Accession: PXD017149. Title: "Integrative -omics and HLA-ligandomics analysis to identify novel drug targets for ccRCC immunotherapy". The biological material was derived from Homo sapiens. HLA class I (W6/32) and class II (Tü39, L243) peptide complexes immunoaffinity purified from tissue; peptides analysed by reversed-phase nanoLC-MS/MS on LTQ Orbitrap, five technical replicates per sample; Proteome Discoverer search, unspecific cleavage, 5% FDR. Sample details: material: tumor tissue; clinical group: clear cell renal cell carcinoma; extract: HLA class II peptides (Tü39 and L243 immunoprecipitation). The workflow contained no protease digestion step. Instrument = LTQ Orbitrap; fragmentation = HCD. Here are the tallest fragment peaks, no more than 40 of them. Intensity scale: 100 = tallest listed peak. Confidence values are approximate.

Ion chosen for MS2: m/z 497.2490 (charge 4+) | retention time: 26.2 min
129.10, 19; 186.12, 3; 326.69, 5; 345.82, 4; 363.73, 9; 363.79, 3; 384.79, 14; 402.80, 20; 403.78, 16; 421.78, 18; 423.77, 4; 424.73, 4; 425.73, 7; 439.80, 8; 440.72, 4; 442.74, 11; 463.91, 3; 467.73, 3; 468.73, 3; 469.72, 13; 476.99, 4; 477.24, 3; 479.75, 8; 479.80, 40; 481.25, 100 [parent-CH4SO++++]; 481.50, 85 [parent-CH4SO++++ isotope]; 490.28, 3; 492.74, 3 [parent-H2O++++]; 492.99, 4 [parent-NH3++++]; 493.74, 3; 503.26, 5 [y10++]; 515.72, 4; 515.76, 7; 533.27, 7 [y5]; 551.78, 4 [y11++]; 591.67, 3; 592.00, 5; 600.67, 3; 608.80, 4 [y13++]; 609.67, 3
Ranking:
- YRRM[+15.9949]FGGPGTASRPSSSR, 60%
Measured neutral mass: 1984.967 Da